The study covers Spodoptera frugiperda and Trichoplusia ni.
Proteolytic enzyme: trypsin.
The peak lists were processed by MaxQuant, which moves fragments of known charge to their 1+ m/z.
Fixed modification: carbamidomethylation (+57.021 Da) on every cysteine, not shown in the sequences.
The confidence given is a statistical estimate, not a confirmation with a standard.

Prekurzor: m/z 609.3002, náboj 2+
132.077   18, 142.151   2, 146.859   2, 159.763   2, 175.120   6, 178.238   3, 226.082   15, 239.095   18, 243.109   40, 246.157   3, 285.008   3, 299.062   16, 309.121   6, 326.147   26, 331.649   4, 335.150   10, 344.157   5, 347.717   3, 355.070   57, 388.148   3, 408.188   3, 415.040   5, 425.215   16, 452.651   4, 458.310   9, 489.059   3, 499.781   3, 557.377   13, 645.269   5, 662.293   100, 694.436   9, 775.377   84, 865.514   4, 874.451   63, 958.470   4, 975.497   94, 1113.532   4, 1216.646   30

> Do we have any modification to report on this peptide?
Modifications to report: none.

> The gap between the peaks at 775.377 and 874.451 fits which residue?
It works out to 99.074, which fits valine (V) (residue mass 99.068).

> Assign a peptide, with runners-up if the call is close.
#1 NQTVLPTECR	near certain, 99%

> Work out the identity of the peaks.
175.120 = y(1); 226.082 = b(2)-17; 243.109 = b(2); 326.147 = b(3)-18; 331.649 = y(5)^2; 335.150 = y(2); 344.157 = b(3); 425.215 = b(4)-18; 645.269 = y(5)-17; 662.293 = y(5); 775.377 = y(6); 874.451 = y(7); 958.470 = y(8)-17; 975.497 = y(8)

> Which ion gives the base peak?
m/z: 662.293 | Ion: y(5) | Description: the last 5 residues (PTECR), charge 1+

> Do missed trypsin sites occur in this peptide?
No, none.

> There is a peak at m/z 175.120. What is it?
That's y(1) at m/z 175.120, in other words the last residue (R), charge 1+.